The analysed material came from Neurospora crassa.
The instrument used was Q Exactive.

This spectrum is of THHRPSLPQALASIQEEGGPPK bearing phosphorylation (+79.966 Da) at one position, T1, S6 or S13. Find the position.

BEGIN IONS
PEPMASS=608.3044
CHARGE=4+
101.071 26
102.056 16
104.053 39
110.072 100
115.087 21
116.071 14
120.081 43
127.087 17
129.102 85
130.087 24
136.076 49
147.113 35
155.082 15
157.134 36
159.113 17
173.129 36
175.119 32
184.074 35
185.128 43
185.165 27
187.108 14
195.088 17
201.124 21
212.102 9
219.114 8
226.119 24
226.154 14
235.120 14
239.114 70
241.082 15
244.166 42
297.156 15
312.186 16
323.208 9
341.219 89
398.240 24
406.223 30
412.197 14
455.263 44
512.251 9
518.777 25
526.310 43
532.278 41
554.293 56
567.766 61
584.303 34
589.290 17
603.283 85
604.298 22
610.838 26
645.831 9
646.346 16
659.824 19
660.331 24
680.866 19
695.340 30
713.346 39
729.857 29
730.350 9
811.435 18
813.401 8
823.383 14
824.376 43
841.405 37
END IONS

Take b2 at 239.114 and b4 at 532.278: this evidence fits S6 and not T1. The signal assigned to b9++ at 567.766, b10++ at 603.283 and b11++ at 659.824 is compatible with S6 and not with S13. THHRPS[+79.9663]LPQALASIQEEGGPPK, with S6 as the site.

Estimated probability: 99%
Peak labels:
* 147.113 = y1
* 244.166 = y2
* 341.219 = y3
* 398.240 = y4
* 455.263 = y5
* 584.303 = y6
* 713.346 = y7
* 841.405 = y8
* 239.114 = b2
* 532.278 = b4
* 567.766 = b9++
* 603.283 = b10++
* 659.824 = b11++
* 695.340 = b12++
* 129.102 = y1-H2O
* 130.087 = y1-NH3
* 226.154 = y2-H2O
* 323.208 = y3-H2O
* 824.376 = y8-NH3
* 412.197 = y8-H2O++
* 811.435 = b7-H3PO4
* 406.223 = b7-H3PO4++
* 518.777 = b9-H3PO4++
* 554.293 = b10-H3PO4++
* 610.838 = b11-H3PO4++
* 729.857 = b13-H2O++
* 730.350 = b13-NH3++
* 127.087 = int. GP-CO
* 155.082 = int. GP
* 157.134 = int. AL-CO
* 173.129 = int. SI-CO
* 185.128 = int. AL
* 201.124 = int. SI
* 212.102 = int. GGP
* 226.119 = int. PQ
* 297.156 = int. PQA
* 101.071 = immonium Q
* 102.056 = immonium E
* 110.072 = immonium H
* 660.331 = b11++ M+1